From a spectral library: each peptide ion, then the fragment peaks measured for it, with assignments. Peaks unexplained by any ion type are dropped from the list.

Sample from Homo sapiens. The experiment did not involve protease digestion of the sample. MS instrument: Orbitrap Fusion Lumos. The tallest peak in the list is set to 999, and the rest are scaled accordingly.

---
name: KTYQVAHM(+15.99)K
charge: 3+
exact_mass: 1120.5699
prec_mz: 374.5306
mz: [101.071,110.072,129.102,130.086,136.075,147.112,212.139,230.149,294.148,367.207,393.212,431.207,438.245,497.243,502.243,504.247,521.270,537.315,601.313,665.371,712.344]
intensity: [120,353,999,120,329,103,107,225,296,224,250,341,325,102,301,106,83,175,141,155,162]
assignment: ["Q immonium","H immonium","y1-H2O+","y1-NH3+","Y immonium","y1+","b2-H2O+","b2+","y2+","y3-CH4SO+","b3+","y3+","y4-CH4SO+","y8++","y4+","b4-NH3+","b4+","y5-CH4SO+","y5+","y6-CH4SO+","y6-NH3+"]
Match confidence: 99%

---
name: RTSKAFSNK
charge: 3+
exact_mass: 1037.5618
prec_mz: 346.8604
mz: [112.087,120.081,129.102,130.086,147.113,191.118,198.123,202.081,207.112,216.133,219.112,230.160,235.107,240.145,241.128,244.128,258.155,261.155,263.658,317.192,327.177,330.176,331.160,345.187,380.708,455.268,456.254,473.281,477.242,495.255,516.325,526.311,544.317,566.291]
intensity: [32,415,999,136,152,133,43,51,52,47,64,32,37,24,28,78,116,177,224,261,81,30,67,334,26,47,70,389,49,314,113,44,472,202]
assignment: ["R-NH3 immonium","F immonium","y1-H2O+","y1-NH3+","y1+","int. AF-CO","int. SK-H2O","int. SN","int. FS-CO","int. SK","int. AF","a2+","int. FS","b2-H2O+","b2-NH3+","y2-NH3+","b2+","y2+","b5-H2O++","a3+","b3-H2O+","y3-H2O+","y3-NH3+","b3+","b7-H2O++","b4-H2O+","b4-NH3+","b4+","y4-H2O+","y4+","a5+","b5-H2O+","b5+","y5+"]
Match confidence: 99%

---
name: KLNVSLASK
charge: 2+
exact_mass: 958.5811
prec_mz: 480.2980
mz: [129.102,130.086,147.113,216.133,234.144,242.186,305.182,455.296,471.292,505.298,604.367,655.416,718.409,726.454,813.486,831.492,959.588]
intensity: [149,15,36,12,42,11,19,11,33,35,37,11,236,33,27,208,999]
assignment: ["y1-H2O+","y1-NH3+","y1+","y2-H2O+","y2+","b2+","y3+","b4+","p-H2O++","y5+","y6+","b6+","y7+","b7+","b8+","y8+","p+"]
Match confidence: 99%

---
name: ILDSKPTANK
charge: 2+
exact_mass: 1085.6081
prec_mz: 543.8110
mz: [129.102,130.086,147.112,199.180,201.123,216.134,227.175,229.118,261.155,332.191,342.201,512.280,530.293,658.385,745.419,842.437,843.421,860.446,973.528,1086.614]
intensity: [73,10,25,188,11,16,86,11,15,11,27,15,162,31,159,27,49,581,439,999]
assignment: ["y1-H2O+","y1-NH3+","y1+","a2+","int. LD-CO","int. SK","b2+","int. LD","y2+","y3+","b3+","y5-H2O+","y5+","y6+","y7+","y8-H2O+","y8-NH3+","y8+","y9+","p+"]
Match confidence: 99%

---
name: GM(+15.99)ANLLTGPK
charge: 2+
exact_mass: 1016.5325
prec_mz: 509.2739
mz: [101.107,129.102,141.066,147.113,205.064,212.103,244.165,276.101,301.187,402.234,472.252,503.227,515.318,628.401,742.446,796.458,813.482,896.518,960.517]
intensity: [14,200,66,37,176,17,35,44,92,143,14,22,142,133,285,33,999,53,58]
assignment: ["K immonium","y1-H2O+","b2-CH4SO+","y1+","b2+","b3-CH4SO+","y2+","b3+","y3+","y4+","y9-NH3++","b5+","y5+","y6+","y7+","y8-NH3+","y8+","y9-CH4SO+","y9+"]
Match confidence: 99%